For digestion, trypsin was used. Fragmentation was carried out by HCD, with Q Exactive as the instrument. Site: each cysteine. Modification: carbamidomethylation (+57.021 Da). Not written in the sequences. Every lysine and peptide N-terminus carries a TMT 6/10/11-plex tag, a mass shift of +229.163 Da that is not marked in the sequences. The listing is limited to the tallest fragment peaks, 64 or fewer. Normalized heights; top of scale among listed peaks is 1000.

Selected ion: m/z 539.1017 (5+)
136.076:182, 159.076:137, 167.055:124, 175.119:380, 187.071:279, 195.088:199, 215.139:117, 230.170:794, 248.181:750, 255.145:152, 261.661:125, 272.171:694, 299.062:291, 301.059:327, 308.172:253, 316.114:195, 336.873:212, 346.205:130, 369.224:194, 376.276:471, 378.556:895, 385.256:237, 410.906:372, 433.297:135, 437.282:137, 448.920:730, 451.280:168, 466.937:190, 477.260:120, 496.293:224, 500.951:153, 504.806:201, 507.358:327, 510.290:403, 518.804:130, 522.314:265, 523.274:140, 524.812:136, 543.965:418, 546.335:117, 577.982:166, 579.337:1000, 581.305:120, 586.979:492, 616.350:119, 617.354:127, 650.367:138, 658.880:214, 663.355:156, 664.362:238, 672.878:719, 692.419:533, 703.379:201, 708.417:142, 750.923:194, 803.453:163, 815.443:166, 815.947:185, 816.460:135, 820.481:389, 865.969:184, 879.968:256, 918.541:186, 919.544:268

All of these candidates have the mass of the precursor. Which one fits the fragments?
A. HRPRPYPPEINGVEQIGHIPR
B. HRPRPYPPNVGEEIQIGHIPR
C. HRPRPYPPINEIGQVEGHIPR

Final answer: B, HRPRPYPPNVGEEIQIGHIPR.

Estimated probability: 99%
Assigned peaks: Y immonium at 136.076; int GE-28 at 159.076; y1 at 175.119; int GE at 187.071; int GH at 195.088; tag ion at 230.170; y2-17 at 255.145; y4^2+ at 261.661; y2 at 272.171; int IGH at 308.172; int GEE at 316.114; b6^3+ at 346.205; b7^3+ at 378.556; y3 at 385.256; b8^3+ at 410.906; b9^3+ at 448.920; b11^3+ at 500.951; b6-17^2+ at 510.290; b6^2+ at 518.804; y4 at 522.314; b12^3+ at 543.965; y5 at 579.337; b13^3+ at 586.979; b9-17^2+ at 664.362; b9^2+ at 672.878; y6 at 692.419; b11^2+ at 750.923; y7-17 at 803.453; b12^2+ at 815.443; b12^2+ 13C at 815.947; y7 at 820.481; b13^2+ at 879.968